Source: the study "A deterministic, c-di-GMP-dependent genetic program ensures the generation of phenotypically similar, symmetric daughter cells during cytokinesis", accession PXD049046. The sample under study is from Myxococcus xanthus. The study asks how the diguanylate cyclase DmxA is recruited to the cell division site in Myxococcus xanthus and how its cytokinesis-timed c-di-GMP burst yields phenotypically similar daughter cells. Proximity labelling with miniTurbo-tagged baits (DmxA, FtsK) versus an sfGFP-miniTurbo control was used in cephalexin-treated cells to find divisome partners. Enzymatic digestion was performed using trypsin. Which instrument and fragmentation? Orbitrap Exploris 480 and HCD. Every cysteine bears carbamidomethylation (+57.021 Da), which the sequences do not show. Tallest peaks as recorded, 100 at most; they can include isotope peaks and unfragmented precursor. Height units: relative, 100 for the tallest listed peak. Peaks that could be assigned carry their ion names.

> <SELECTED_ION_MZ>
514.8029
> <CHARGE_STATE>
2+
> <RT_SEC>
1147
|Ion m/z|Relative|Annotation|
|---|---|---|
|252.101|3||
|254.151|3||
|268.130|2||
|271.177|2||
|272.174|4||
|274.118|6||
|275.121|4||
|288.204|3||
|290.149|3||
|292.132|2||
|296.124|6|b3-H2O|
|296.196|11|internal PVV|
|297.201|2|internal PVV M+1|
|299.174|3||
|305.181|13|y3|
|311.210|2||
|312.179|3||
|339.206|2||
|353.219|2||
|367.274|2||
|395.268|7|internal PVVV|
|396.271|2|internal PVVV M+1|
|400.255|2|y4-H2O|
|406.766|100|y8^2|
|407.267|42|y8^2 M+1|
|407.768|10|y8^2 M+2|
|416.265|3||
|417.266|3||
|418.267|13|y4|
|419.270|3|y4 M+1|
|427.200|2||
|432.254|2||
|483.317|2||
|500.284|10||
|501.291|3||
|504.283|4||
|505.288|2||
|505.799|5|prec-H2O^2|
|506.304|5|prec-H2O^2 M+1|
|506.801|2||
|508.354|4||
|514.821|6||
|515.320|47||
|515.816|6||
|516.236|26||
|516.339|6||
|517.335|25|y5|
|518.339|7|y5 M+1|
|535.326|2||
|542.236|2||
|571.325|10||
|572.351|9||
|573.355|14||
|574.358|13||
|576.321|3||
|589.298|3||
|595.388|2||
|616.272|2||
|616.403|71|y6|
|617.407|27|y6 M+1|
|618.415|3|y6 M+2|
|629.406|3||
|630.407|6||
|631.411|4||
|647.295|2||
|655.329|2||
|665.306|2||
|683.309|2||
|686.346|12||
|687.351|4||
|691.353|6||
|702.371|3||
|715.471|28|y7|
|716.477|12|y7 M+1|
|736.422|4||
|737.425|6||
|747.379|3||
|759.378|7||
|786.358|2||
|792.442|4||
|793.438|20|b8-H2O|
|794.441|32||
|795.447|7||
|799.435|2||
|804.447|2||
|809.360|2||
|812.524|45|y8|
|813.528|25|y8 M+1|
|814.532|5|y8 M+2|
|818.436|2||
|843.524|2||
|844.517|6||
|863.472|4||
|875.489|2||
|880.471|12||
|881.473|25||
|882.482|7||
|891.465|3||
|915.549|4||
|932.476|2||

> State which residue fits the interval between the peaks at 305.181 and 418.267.
With a residue mass of 113.084, leucine or isoleucine (L/I) matches the gap of 113.086.

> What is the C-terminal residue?
Lysine, written K.

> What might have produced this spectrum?
DTPVVVLSAK (99%)

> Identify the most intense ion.
m/z 406.766 corresponds to y8^2, i.e. the last 8 residues (PVVVLSAK), charge 2+.

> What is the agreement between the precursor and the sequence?
The computed m/z is 514.8030; the error is therefore -0.1 ppm.

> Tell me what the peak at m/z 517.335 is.
It is y5 at m/z 517.335: the last 5 residues (VLSAK), charge 1+.